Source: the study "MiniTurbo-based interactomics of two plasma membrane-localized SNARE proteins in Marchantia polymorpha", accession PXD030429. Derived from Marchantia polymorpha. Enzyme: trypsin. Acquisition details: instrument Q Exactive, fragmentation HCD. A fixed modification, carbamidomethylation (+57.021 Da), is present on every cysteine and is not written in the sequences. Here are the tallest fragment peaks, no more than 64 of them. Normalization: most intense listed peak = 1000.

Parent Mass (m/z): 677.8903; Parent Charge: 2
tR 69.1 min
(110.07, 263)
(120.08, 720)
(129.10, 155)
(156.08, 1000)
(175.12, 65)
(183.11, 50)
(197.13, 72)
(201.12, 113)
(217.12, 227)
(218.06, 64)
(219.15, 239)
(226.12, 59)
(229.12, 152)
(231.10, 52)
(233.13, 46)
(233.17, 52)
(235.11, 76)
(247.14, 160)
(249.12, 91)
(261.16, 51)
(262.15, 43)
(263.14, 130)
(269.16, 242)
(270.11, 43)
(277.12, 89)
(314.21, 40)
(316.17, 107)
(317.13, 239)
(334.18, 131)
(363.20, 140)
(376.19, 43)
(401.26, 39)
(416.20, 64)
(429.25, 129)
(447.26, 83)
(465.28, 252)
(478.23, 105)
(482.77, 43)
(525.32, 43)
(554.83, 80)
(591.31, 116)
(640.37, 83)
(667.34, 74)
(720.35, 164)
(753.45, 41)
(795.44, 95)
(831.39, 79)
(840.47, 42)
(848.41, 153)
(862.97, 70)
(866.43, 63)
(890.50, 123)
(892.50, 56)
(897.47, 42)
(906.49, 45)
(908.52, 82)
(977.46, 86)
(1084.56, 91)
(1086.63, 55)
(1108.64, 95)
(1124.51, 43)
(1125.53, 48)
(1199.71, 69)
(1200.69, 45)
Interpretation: FVSLIKSDPVIH (firm)
Modifications: none | Error: +0.3 ppm | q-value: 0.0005
Ion assignments:
imm(H) 110.07
imm(F) 120.08
y1 156.08
int. SL-H2O 183.11
int. PV 197.13
int. SL 201.12
a2 219.15
b2 247.14
y2 269.16
int. SLI 314.21
b3-H2O 316.17
b3 334.18
b4-H2O 429.25
b4 447.26
y4 465.28
y10++ 554.83
y6 667.34
y7 795.44
b8 890.50
y8 908.52
b10 1086.63
y10 1108.64
b11 1199.71